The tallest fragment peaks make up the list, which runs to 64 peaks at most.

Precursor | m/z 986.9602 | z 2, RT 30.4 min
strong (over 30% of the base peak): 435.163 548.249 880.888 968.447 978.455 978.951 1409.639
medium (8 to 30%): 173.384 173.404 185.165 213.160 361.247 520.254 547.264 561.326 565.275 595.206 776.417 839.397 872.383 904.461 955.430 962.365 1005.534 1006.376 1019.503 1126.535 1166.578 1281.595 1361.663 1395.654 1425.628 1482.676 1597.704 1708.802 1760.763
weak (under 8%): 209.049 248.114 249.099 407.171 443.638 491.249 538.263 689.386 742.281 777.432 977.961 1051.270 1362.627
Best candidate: IVYDSNDFDQSQAETLK [0.99]
PTMs: none
Molecular formula: C85H129N21O33
Mass error: -0.2 ppm
Share of listed intensity explained: 49%
Cleavages seen: 11 of 16
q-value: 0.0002
Source protein: Leucine-specific-binding protein (livK, A0A0D8FQH3)
Order not shown by the fragments: I1-V2, D9-Q10, A13-E14, T15-K17
Explained peaks:
185.165: a2
213.160: b2
361.247: y3
491.249: b4
561.326: y5
689.386: y6
776.417: y7
872.383: y15-NH3++
880.888: y15++
977.961: p-H2O++
978.455: p-NH3++
978.951: p-NH3++ 13C
1019.503: y9
1166.578: y10
1281.595: y11
1395.654: y12
1482.676: y13
1597.704: y14
1760.763: y15

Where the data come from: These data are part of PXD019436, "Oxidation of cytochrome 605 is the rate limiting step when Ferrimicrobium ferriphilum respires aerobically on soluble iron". The biological material was derived from Ferrimicrobium acidiphilum DSM 19497. The sample: run type: fraction series; strain: DSM 19497; material: cells; fraction: basic reverse phase fraction 05. Digestion of the proteins employed trypsin. The fragmentation method was HCD, and the measurements were made on Orbitrap Fusion.